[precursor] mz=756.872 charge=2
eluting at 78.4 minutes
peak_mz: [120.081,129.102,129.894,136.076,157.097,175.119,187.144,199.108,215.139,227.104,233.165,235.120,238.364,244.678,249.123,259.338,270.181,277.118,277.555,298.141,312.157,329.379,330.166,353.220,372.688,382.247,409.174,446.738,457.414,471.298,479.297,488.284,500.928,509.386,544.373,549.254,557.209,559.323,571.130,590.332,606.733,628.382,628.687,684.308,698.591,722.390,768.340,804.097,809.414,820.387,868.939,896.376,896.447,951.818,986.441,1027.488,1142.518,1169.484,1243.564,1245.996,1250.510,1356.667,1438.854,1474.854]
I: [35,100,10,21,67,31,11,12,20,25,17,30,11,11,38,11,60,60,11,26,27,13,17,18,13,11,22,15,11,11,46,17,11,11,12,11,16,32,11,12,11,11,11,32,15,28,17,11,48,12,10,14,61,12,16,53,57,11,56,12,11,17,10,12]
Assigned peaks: a1 = 129.102 | immonium Y = 136.076 | b1 = 157.097 | y1 = 175.119 | LT-CO internal = 187.144 | LT internal = 215.139 | b2 = 270.181 | LTD-H2O internal = 312.157 | LTD internal = 330.166 | b3-H2O = 353.220 | SSYA internal = 409.174 | y4 = 488.284 | y5 = 559.323 | y6 = 722.390 | y7 = 809.414 | y8 = 896.447 | y9 = 1027.488 | y10 = 1142.518 | y11 = 1243.564
ID: (carb)-ILTDMSSYAEALR, 99%
PTMs: carbamylation on the N-terminus
Chemical formula: C64H105N17O23S
Monoisotopic mass: 1511.7290 Da
Matched intensity: 50%
Residues whose order the peaks leave open: E10-L12

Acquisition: Taxon: Homo sapiens. The sample: clinical group: histologically normal; time: adult; material: monocytes; extract: basic reversed-phase peptide fractionation; method: basic reversed-phase fractionation, LTQ Orbitrap Elite; fraction: 21. Fragmentation | HCD.